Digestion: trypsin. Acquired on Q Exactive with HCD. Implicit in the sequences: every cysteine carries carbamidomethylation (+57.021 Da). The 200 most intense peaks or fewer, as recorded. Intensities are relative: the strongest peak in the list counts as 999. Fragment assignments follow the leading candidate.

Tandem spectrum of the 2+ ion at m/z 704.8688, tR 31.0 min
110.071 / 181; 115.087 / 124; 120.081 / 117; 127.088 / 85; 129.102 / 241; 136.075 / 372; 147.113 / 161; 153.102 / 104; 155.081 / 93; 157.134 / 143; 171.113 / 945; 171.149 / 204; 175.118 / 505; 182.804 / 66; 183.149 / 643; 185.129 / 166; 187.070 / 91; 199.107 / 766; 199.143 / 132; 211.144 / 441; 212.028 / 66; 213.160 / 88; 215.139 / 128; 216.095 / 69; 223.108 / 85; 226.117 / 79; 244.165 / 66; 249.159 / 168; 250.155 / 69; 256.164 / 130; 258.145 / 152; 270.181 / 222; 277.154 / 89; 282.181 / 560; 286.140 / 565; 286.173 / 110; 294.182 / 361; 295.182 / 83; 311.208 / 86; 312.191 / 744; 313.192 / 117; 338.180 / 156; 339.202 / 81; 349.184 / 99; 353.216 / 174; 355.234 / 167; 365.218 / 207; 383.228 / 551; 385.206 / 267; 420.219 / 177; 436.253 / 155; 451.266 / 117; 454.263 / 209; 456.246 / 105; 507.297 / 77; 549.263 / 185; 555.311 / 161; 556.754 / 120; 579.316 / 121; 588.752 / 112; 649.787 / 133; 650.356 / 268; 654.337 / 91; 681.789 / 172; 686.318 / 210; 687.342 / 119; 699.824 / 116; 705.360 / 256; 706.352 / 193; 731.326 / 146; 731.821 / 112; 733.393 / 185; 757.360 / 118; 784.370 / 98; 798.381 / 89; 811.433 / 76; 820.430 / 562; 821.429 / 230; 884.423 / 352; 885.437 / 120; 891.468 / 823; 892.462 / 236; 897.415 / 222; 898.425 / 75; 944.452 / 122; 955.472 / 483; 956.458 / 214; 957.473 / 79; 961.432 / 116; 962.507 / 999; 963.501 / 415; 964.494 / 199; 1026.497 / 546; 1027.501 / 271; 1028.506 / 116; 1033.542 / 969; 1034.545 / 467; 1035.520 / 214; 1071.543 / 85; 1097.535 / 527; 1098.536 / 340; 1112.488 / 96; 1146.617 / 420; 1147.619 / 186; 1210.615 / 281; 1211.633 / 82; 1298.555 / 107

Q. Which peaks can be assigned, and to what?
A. 175.118 (y1 +R), 338.180 (y2 +Y), 451.266 (y3 +I), 579.316 (y4 +Q), 650.356 (y5 +A), 884.423 (y7 +SM(ox)), 955.472 (y8 +A), 1026.497 (y9 +A), 1097.535 (y10 +A), 549.263 (y10^2+), 1210.615 (y11 +L), 654.337 (y12^2+ +P), 199.107 (b2 +TP), 312.191 (b3 +L), 383.228 (b4 +A), 454.263 (b5 +A), 1071.543 (b11), 733.393 (y6-CH4SO), 820.430 (y7-CH4SO), 891.468 (y8-CH4SO), 1033.542 (y10-CH4SO), 1146.617 (y11-CH4SO), 294.182 (b3-H2O), 365.218 (b4-H2O), 436.253 (b5-H2O), 507.297 (b6-H2O), 171.113 (a2), 355.234 (a4), 256.164 (LAA internal), 282.181 (PLA internal), 353.216 (PLAA internal), 136.075 (immonium Y), 295.182 (b3-H2O iso1), 313.192 (b3 iso1), 821.429 (y7-CH4SO iso1), 1027.501 (y9 iso1), 1028.506 (y9 iso2), 1034.545 (y10-CH4SO iso1), 1098.536 (y10 iso1), 1147.619 (y11-CH4SO iso1)

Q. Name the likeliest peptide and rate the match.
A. TPLAAASM(ox)AQIYR [99%]

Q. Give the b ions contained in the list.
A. b2, b3, b4, b5 and b11.